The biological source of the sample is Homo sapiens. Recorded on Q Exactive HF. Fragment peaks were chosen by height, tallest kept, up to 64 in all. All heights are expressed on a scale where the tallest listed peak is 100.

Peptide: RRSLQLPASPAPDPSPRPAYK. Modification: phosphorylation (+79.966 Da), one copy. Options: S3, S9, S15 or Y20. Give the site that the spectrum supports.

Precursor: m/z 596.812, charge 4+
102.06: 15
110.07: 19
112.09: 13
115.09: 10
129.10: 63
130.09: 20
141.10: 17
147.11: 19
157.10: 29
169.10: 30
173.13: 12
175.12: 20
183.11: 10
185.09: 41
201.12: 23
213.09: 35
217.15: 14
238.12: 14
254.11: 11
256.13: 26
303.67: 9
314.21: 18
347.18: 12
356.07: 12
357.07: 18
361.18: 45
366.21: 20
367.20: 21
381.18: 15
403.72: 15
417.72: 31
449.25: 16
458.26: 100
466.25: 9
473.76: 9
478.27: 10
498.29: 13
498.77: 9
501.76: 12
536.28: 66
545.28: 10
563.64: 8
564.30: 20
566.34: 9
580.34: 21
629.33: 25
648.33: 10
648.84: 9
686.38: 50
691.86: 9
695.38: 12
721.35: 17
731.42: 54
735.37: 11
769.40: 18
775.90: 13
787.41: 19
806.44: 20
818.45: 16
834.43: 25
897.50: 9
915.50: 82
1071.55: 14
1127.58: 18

S3 fits b5^2 at 361.18, b6^2 at 417.72 and b6 at 834.43; the alternative, S9, fails to. The site that agrees with b5^2 at 361.18, y8^2 at 458.26 and y8 at 915.50 is S3 and not S15. It is S3, and not Y20, that fits y8^2 at 458.26, y6 at 731.42 and y8 at 915.50. The site is S3, and the peptide is written RRS(ph)LQLPASPAPDPSPRPAYK.

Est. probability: 99%
Fragment annotation: R-NH3 immonium at 112.09; y1-H2O at 129.10; y1-NH3 at 130.09; int(PA-CO) at 141.10; y1 at 147.11; int(SP-CO) at 157.10; int(PA) at 169.10; int(SP) at 185.09; int(PD) at 213.09; int(PAS-H2O) at 238.12; int(PAS) at 256.13; b5^2 at 361.18; y6^2 at 366.21; int(PAPD) at 381.18; b6^2 at 417.72; y8-H2O^2 at 449.25; y8^2 at 458.26; b7^2 at 466.25; y4 at 478.27; b8^2 at 501.76; b9-H2O^2 at 536.28; b9^2 at 545.28; y10^2 at 564.30; b11-H3PO4^2 at 580.34; b11^2 at 629.33; b13-H3PO4^2 at 686.38; y13^2 at 691.86; b5 at 721.35; y6 at 731.42; b13^2 at 735.37; y15^2 at 775.90; a6 at 806.44; y7 at 818.45; b6 at 834.43; y8-H2O at 897.50; y8 at 915.50; b9-H2O at 1071.55; y10 at 1127.58